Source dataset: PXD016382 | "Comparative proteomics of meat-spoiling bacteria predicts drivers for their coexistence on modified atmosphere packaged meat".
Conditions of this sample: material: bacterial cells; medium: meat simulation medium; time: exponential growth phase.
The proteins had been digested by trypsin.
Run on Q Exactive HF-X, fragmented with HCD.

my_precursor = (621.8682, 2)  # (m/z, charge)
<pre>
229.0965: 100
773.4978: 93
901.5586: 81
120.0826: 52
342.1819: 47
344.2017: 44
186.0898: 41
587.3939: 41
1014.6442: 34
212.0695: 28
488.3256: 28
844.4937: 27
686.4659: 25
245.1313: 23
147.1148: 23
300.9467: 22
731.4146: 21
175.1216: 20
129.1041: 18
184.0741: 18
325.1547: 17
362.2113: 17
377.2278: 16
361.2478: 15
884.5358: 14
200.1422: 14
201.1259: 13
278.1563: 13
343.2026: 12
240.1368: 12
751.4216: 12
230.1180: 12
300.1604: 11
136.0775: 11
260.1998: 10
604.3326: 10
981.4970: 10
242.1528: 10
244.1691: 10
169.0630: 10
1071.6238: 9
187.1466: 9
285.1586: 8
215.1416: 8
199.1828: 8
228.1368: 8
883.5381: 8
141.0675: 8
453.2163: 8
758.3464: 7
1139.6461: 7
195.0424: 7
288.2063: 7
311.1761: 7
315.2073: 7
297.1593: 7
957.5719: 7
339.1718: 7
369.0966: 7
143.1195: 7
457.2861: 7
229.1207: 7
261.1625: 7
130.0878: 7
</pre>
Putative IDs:
1. NNLQSVVSLLR [99%]
Elemental formula: C53H95N17O17; Monoisotopic mass: 1241.7092 Da; Precursor mass error: +10.2 ppm; Cleavages seen: 8 of 10; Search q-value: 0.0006; Neutral mass: 1241.722 Da
Ions assigned:
175.1216  y1
200.1422  internal NL-CO
201.1259  internal SL
212.0695  b2-NH3
228.1368  internal NL
229.0965  b2
242.1528  internal LQ
288.2063  y2
325.1547  b3-NH3
342.1819  b3
453.2163  b4-NH3
488.3256  y4
587.3939  y5
686.4659  y6
773.4978  y7
884.5358  y8-NH3
901.5586  y8
1014.6442  y9